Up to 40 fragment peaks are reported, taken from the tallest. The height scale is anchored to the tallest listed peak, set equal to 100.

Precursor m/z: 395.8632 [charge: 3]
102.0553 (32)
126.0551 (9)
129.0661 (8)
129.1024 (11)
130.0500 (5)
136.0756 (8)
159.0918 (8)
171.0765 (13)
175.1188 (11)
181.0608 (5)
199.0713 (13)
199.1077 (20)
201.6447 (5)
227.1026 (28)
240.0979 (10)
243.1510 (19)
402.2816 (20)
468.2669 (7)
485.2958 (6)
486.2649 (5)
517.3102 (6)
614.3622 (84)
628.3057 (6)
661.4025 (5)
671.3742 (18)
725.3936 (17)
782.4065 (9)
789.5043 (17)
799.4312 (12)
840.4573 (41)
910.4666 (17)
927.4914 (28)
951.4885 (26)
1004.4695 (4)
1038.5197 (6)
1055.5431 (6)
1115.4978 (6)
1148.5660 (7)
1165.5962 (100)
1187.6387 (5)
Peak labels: 102.0553 (a1), 129.1024 (y1-H2O), 199.0713 (b2-H2O), 201.6447 (y3 2+), 402.2816 (y3), 517.3102 (y4), 614.3622 (y5), 725.3936 (y6-H2O), 840.4573 (y7), 951.4885 (y8-H2O), 1038.5197 (y9-H2O)
Call: ESEPEPDVRK
Estimated confidence: strong, 90%
Elemental formula: C49H80N14O20
Calculated monoisotopic mass: 1184.5673 Da
Explained intensity: 39%
Protein match: A-kinase anchor protein 10, mitochondrial (AKAP10, O43572)
Protein positions: 600-609
Neutral mass: 1184.568 Da

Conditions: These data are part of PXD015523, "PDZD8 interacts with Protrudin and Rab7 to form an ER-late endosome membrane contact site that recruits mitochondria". The sample derives from Homo sapiens. Sample details: strain: HCT116; material: cells; treatment: DSP crosslinking; extract: immunoprecipitation, on-bead tryptic digest. Digestion enzyme: trypsin. MS used: Q Exactive Plus. Multiply charged fragments may be listed at their singly charged m/z, since the data were charge-deconvoluted.